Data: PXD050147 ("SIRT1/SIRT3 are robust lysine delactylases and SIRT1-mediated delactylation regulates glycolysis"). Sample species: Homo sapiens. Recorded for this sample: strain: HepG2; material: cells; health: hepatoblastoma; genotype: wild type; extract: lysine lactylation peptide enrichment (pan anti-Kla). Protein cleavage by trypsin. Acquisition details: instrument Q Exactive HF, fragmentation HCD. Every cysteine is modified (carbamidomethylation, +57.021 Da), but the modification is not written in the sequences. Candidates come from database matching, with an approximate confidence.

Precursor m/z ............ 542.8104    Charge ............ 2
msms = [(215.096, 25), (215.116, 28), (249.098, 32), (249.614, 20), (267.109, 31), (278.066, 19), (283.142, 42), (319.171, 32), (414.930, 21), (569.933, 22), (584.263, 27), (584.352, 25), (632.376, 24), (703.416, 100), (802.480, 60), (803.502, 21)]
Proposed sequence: GPQVALK(lac)GSR
Estimated confidence: 40%
Fragment matches: y3+ (319.171) | y5+ (632.376) | y6+ (703.416) | y7+ (802.480) | b3+ (283.142)